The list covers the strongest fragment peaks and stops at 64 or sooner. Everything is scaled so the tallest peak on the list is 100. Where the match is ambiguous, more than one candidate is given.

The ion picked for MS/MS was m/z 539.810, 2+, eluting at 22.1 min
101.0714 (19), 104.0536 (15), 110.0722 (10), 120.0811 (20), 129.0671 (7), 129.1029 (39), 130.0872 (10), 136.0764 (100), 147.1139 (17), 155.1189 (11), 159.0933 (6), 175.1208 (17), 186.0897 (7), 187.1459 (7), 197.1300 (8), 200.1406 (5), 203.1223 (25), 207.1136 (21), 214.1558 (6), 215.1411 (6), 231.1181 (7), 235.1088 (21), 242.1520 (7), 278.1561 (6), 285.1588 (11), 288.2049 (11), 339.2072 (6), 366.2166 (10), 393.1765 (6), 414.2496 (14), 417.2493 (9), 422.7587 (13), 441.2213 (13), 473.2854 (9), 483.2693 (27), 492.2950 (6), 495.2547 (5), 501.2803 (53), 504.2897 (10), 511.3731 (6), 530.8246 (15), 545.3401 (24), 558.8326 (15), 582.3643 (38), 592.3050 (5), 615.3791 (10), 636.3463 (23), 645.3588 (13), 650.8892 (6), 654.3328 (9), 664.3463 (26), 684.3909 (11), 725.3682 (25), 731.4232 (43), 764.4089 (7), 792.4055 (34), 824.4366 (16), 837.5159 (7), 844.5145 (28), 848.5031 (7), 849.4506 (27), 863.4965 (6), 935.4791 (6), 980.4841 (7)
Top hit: AYLWKEIR
Assignment confidence: 99%
Molecular formula: C52H79N13O12
Explained intensity: 32%
Protein match: ABC transporter (DEACI_1023, A0A8S0X3U3)
Residues: 181-188
Protein's organism: Acididesulfobacillus acetoxydans
Precursor neutral mass: 1077.605 Da
Stretches of unproven order: none
Annotated peaks: y1+ 175.12, y2+ 288.20, y3+ 417.25, y4+ 545.34, y5+ 731.42, y5++ 366.22, y6+ 844.51, y6++ 422.76, y7++ 504.29, b2+ 235.11, y6-NH3++ 414.25, a2+ 207.11, immonium Y 136.08, immonium W 159.09
Likely interfering peptide: RGSLSYQVANVYMK (3+, m/z 539.28): y1+ 147.11, y2+ 278.16, y3+ 441.22, b5+ 501.28, y5+ 654.33, b6+ 664.35, y6+ 725.37, b7+ 792.41, y7+ 824.44

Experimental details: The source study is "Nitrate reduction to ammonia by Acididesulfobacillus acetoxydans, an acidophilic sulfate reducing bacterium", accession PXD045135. Source organism: Acididesulfobacillus acetoxydans. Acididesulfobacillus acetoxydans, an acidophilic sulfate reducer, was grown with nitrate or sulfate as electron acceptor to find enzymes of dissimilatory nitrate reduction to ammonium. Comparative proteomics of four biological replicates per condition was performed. The proteins underwent trypsin digestion. Mass spectrometer: Orbitrap Exploris 480. Fragmentation method: HCD.